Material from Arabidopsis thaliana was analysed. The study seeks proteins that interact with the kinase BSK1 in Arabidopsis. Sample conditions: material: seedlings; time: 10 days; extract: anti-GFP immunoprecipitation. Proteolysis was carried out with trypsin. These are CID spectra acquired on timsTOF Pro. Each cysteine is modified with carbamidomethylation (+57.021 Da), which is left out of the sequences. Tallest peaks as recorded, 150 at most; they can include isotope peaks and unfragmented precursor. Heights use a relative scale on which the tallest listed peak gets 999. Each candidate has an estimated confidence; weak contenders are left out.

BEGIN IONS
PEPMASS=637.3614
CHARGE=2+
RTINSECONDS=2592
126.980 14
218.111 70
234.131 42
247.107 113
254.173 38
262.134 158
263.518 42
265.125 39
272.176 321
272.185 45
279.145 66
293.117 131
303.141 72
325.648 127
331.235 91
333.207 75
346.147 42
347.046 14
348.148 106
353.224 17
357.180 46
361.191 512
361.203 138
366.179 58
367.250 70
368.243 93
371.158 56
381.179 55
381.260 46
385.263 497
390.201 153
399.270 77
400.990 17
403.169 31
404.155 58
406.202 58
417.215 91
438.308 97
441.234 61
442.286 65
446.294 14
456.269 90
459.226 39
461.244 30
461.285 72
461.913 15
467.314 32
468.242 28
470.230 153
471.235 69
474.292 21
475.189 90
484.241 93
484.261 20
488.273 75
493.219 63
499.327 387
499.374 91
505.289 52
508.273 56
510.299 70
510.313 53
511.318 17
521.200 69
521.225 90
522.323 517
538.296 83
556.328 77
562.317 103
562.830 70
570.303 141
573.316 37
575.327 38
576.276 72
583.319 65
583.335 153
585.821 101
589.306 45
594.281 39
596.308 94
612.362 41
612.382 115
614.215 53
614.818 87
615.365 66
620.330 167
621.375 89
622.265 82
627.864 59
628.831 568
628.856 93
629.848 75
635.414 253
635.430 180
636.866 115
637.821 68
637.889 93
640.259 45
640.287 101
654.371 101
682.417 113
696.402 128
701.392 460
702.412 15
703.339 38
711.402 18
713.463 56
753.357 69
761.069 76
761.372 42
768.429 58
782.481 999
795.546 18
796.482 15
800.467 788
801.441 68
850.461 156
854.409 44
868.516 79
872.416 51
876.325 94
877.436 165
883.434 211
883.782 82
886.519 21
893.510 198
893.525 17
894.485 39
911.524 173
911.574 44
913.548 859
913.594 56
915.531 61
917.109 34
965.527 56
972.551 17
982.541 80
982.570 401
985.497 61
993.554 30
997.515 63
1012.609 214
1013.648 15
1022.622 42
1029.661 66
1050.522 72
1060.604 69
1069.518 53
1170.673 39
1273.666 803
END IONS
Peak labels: 331.235 y3, 499.327 y5, 701.392 y7, 800.467 y8, 913.548 y9, 1012.609 y10, 361.191 b3, 456.269 b4-H2O, 556.328 b5-NH3, 628.856 prec-NH3++, 353.224 PAIA internal, 371.158 SDPA internal
Ranked matches:
1) NFVIVSDPAIAK (99%)
Modifications: none | Calculated mass: 1272.7078 Da | Mass error: +0.4 ppm | Explained intensity: 21% | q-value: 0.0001 | Precursor neutral mass: 1272.708 Da | Residues the ladder does not order: N1-F2, S6-D7, P8-A9, I10-K12